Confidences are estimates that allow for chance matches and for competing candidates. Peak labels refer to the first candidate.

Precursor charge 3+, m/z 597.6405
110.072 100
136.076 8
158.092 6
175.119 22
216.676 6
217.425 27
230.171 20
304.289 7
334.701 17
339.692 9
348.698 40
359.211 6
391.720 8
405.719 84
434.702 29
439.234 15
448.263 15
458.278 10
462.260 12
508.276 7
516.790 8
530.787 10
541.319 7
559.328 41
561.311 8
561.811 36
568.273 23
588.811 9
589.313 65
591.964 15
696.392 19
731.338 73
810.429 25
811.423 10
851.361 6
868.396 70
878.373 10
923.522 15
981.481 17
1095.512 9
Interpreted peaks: y1 175.119 | y3 439.234 | y4 568.273 | y5 731.338 | y6 868.396 | y6^2 434.702 | y7 981.481 | y8 1095.512 | b1 359.211 | b2 458.278 | b3 559.328 | b4 696.392 | b4^2 348.698 | b5 810.429 | b5^2 405.719 | b6 923.522 | b6^2 462.260 | b7^2 530.787 | y1-NH3 158.092 | y6-NH3 851.361 | b3-H2O 541.319 | b4-H2O^2 339.692 | p-NH3^3 591.964 | imm H 110.072 | imm Y 136.076 | whole tag 230.171
Ranked matches:
#1 (+229.16)-EVTHNIHYETYR - 0.99
Mods: a TMT 6/10/11-plex tag on the N-terminus
Theoretical neutral mass: 1789.8950 Da
Bond coverage: 10 of 11
Order taken from the database: T10-Y11

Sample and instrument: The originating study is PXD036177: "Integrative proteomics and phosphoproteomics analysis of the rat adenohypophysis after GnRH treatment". The origin of the sample is Rattus norvegicus. The sample: material: adenohypophysis; multiplexed conditions: negative control and GnRH (gonadorelin) treated. Protease: trypsin. The spectra come from Q Exactive HF, and fragmentation was by HCD.